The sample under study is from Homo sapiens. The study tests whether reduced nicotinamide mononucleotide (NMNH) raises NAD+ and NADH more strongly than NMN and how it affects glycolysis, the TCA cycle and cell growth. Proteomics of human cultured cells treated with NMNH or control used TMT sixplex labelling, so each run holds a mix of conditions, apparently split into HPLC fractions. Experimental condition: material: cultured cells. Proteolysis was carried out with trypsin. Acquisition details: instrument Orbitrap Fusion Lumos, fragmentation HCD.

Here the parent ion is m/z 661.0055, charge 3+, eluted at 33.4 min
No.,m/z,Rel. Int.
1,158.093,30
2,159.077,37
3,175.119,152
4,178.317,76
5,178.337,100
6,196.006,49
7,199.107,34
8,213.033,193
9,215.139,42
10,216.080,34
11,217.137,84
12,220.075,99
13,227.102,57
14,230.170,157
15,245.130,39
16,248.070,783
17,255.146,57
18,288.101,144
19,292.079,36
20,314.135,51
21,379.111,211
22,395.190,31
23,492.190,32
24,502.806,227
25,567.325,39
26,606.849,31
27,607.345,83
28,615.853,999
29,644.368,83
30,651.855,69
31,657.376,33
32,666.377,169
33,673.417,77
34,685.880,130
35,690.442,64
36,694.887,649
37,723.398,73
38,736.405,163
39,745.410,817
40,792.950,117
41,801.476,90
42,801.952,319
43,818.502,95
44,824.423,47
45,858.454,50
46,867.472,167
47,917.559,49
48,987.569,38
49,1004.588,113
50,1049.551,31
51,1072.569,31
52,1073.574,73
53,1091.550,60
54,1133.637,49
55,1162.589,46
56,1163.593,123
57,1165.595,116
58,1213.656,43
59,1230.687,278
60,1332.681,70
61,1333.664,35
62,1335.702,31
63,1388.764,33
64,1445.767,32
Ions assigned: y1 +R = 175.119; y4 +SAK[+229.1629] = 690.442; y5 +Q = 818.502; y7 2+ +SV = 502.806; y8 +E = 1133.637; y8 2+ = 567.325; y9 +P = 1230.687; y9 2+ = 615.853; y10 2+ +T = 666.377; y11 +G = 1388.764; y11 2+ = 694.887; y12 2+ +T = 745.410; y13 2+ +L = 801.952; y14 2+ +M = 867.472; b2 +SC[+57.0215] = 248.070; b3 +M = 379.111; b4 +L = 492.190; y1-NH3 = 158.093; y4-NH3 = 673.417; y5-NH3 = 801.476; y7-NH3 = 987.569; y9-H2O 2+ = 606.849; y9-NH3 2+ = 607.345; y10-H2O 2+ = 657.376; y11-H2O 2+ = 685.880; y12-H2O 2+ = 736.405; y13-H2O 2+ = 792.950; a2 = 220.075; int TG = 159.077; int TP = 199.107; int LT = 215.139; int ML-CO = 217.137; int PE = 227.102; int ML = 245.130; int C[+57.0215]M = 292.079; int PES = 314.135; whole tag = 230.170
Putative peptide: SC[+57.0215]MLTGTPESVQSAK[+229.1629]R 99%
Formula: C78[13C]4H142N23[15N]O28S2; Calculated monoisotopic mass: 1979.9971 Da; Mass error: -1.2 ppm; Matched intensity: 78%; Bond coverage: 11 of 15; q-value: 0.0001; Protein match: Far upstream element-binding protein 1 (FUBP1, Q96AE4); Position in protein: 147-162; Species: Homo sapiens; Residues the ladder does not order: S1-C2, S10-V11, S13-K15